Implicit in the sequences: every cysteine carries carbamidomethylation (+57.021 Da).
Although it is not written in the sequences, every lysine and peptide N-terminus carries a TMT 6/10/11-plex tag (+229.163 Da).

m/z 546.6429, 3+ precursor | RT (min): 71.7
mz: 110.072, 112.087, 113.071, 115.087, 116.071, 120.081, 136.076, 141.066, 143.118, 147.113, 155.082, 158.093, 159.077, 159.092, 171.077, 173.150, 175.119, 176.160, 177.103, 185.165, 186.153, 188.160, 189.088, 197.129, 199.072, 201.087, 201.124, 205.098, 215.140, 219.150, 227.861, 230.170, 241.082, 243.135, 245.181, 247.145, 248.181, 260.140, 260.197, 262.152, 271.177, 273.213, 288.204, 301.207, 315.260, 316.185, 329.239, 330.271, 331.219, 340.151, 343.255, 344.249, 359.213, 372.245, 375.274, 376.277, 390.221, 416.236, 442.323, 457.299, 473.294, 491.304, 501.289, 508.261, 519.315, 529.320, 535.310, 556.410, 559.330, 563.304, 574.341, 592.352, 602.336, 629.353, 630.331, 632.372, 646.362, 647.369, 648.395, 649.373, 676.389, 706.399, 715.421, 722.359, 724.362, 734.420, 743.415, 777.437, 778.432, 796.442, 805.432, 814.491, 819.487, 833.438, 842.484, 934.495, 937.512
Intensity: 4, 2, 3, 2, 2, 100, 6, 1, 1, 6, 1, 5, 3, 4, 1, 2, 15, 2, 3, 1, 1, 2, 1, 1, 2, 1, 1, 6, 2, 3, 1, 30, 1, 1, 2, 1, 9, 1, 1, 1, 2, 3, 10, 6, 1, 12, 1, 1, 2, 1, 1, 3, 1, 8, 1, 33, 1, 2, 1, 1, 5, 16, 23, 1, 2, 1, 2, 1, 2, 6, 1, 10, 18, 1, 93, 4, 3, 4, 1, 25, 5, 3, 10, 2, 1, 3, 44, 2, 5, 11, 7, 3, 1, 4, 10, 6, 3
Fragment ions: y1 at 376.28; y2 at 491.30; y3 at 592.35; y4 at 649.37; y5 at 796.44; b1 at 301.21; b2 at 372.25; b3 at 501.29; b4 at 630.33; b5 at 743.42; b6 at 842.48; y3-H2O at 574.34; y4-H2O^2 at 316.19; y5-H2O at 778.43; a1 at 273.21; a2 at 344.25; a3 at 473.29; a4 at 602.34; a5 at 715.42; a6 at 814.49; int. GT-H2O at 141.07; int. GT at 159.08; int. FG-CO at 177.10; int. AE at 201.09; int. FG at 205.10; int. EL-CO at 215.14; int. VF-CO at 219.15; int. EL at 243.14; int. VF at 247.15; F immonium at 120.08; whole tag at 230.17
Sequence: AAEELVFGTDK, probability 0.99
PTMs: only the fixed ones
Molecular formula: C68[13C]8H122N14[15N]2O23
Monoisotopic mass: 1636.9078 Da
Backbone bonds with an ion: 10 of 10
Protein match: ATP-dependent zinc metalloprotease YME1L (YME1L, F3YDF1)
Precursor neutral mass: 1636.907 Da

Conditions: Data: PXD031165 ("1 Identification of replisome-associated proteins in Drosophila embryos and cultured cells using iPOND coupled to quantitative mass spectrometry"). organism=Drosophila melanogaster. Sample details: extract: iPOND streptavidin pull-down of EdU-labelled nascent chromatin; multiplexed conditions: EdU pulse and thymidine chase replicates. The enzyme used for digestion was trypsin. Precursors were fragmented using HCD.